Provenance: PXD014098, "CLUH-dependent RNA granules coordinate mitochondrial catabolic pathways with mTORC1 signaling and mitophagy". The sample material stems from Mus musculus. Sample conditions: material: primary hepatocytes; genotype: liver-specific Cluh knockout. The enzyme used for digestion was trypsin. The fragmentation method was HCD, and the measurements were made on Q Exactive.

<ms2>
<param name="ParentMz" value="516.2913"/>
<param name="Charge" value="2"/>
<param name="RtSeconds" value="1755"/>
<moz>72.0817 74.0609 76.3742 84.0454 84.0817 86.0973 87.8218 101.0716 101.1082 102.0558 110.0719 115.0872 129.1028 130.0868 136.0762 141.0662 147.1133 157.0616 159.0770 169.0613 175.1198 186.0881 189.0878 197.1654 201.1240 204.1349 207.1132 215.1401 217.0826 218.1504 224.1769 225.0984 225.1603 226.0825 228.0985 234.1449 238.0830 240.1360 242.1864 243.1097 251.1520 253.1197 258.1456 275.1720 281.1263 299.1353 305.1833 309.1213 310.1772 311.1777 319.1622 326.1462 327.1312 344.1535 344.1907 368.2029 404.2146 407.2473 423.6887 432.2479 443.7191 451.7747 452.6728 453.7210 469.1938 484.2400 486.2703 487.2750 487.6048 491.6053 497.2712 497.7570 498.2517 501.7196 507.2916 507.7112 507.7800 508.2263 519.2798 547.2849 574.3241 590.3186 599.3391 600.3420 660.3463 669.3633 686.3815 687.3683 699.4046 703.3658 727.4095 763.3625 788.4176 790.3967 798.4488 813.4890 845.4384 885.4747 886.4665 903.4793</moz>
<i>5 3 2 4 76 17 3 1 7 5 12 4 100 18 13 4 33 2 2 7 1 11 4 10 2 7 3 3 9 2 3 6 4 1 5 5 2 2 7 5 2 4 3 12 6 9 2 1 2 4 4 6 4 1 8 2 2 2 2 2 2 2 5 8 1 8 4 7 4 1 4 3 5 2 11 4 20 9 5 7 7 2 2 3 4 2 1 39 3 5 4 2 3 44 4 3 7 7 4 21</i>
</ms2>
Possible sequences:
  KLSEGLEGAK (0.99)
Formula: C44H78N12O16
Monoisotopic mass: 1030.5659 Da
Precursor error: +2.1 ppm
Matched intensity: 54%
Bond coverage: 9 of 9
Matched peaks: immonium E-H2O (84.05) | immonium K-NH3 (84.08) | immonium L/I (86.10) | a1+ (101.11) | immonium E (102.06) | y1-H2O+ (129.10) | y1-NH3+ (130.09) | y1+ (147.11) | y2-NH3+ (201.12) | y2+ (218.15) | b2-H2O+ (224.18) | b2-NH3+ (225.16) | b2+ (242.19) | b5++ (258.15) | y3+ (275.17) | y4+ (404.21) | b5-H2O+ (497.27) | precursor-H2O++ (507.29) | precursor-NH3++ (507.78) | y6+ (574.32) | y7+ (703.37) | y8+ (790.40) | b9+ (885.47) | y9+ (903.48)